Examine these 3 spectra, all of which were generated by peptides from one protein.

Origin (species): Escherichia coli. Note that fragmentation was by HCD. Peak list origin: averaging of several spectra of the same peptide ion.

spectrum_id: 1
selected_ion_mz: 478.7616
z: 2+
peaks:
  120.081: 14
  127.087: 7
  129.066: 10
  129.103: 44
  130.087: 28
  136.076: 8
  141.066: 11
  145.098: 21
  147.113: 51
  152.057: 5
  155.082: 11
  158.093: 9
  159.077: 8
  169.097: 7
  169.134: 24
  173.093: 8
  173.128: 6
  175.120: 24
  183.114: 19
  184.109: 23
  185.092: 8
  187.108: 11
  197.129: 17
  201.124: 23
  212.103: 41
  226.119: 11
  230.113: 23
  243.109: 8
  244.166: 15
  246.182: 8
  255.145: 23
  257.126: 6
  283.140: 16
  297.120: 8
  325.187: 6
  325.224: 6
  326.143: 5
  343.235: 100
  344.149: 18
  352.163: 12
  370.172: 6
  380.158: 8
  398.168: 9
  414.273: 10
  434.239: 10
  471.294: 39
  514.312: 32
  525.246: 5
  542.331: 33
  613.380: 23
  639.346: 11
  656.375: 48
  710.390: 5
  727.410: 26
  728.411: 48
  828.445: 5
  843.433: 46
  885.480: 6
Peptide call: AGTANAGAPVK
Chance of being right: 99%
Peak labels: 343.24 y3+; 147.11 y1+; 656.38 y7+; 129.10 y1-H2O+; 212.10 b3-H2O+; 471.29 y5+; 542.33 y6+; 130.09 y1-NH3+; 727.41 y8+; 169.13 int(PV-CO); 230.11 b3+; 145.10 int(TA-CO); 197.13 int(PV); 283.14 b4-H2O+; 226.12 int(GAP); 639.35 y7-NH3+; 141.07 int(GT-H2O); 155.08 int(TA-H2O); 414.27 y4+; 129.07 b2+; 434.24 y10-H2O++; 398.17 b5-NH3+; 246.18 y2+; 159.08 int(GT); 243.11 int(NAG); 173.09 int(TA); 169.10 int(AP); 885.48 y10+; 325.19 int(GAPV); 325.22 y3-H2O+; 257.13 int(ANA); 525.25 b7-H2O+; 710.39 y8-NH3+

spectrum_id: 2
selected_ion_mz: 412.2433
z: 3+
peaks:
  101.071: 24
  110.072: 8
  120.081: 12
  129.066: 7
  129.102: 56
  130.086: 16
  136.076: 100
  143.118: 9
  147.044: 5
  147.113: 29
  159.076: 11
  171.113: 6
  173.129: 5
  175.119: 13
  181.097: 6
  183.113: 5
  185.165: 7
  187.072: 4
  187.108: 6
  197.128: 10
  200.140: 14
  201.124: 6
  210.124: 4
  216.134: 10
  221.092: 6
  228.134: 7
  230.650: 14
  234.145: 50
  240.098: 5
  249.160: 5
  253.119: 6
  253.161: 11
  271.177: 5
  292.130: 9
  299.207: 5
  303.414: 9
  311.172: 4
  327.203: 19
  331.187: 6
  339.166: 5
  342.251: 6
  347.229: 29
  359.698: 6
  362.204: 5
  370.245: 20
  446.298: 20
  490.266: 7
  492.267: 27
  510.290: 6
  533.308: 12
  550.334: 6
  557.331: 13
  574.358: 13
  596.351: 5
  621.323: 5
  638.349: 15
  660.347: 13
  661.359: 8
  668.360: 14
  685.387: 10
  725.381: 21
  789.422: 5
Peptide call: AKAVYQQVISK
Chance of being right: 99%
Peak labels: 136.08 imm. Y; 129.10 y1-H2O+; 234.15 y2+; 147.11 y1+; 347.23 y3+; 101.07 imm. Q; 446.30 y4+; 370.25 b4+; 130.09 y1-NH3+; 200.14 b2+; 574.36 y5+; 557.33 y5-NH3+; 533.31 b5+; 685.39 y6-NH3+; 216.13 y2-H2O+; 292.13 int(YQ); 143.12 int(AV-CO); 228.13 int(QV); 331.19 b6++; 342.25 a4+; 201.12 int(IS); 171.11 int(AV); 299.21 int(KAV); 173.13 int(IS-CO); 183.11 b2-NH3+; 271.18 b3+; 789.42 b7+

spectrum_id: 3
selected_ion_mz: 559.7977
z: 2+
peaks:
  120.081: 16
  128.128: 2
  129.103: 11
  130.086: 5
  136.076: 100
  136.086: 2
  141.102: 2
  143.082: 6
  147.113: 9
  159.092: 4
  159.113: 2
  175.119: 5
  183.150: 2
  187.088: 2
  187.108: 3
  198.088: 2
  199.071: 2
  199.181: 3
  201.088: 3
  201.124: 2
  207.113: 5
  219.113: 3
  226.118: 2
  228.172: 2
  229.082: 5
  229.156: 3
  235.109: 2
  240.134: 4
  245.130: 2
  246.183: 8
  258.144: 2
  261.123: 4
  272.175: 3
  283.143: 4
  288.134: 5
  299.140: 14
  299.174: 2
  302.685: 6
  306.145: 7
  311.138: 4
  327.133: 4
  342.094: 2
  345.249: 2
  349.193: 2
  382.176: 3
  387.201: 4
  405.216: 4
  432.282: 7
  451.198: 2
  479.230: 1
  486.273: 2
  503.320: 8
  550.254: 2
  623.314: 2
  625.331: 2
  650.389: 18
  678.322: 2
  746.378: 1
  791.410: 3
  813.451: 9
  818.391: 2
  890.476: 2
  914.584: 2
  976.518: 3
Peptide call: AAYYFASVVK
Chance of being right: 99%
Peak labels: 136.08 imm. Y; 650.39 y6+; 120.08 imm. F; 299.14 int(YY-CO); 129.10 y1-H2O+; 813.45 y7+; 147.11 y1+; 246.18 y2+; 503.32 y5+; 432.28 y4+; 306.15 b3+; 143.08 b2+; 288.13 b3-H2O+; 207.11 int(AY-CO); 130.09 y1-NH3+; 240.13 int(ASV-H2O); 311.14 int(YF); 327.13 int(YY); 283.14 int(YF-CO); 405.22 int(FASV); 976.52 y8+; 382.18 int(YFA); 187.11 int(SV); 229.16 y2-NH3+; 219.11 int(FA); 451.20 b4-H2O+; 235.11 int(AY); 258.14 int(ASV); 345.25 y3+; 228.17 y2-H2O+; 159.11 int(SV-CO)

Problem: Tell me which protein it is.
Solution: Cell division coordinator CpoB (cpoB, P45955).

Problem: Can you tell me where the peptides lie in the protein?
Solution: AGTANAGAPVK (128-138), AAYYFASVVK (199-208), AKAVYQQVISK (236-246).

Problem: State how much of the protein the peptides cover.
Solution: Together they cover 32 out of 263 residues (12%).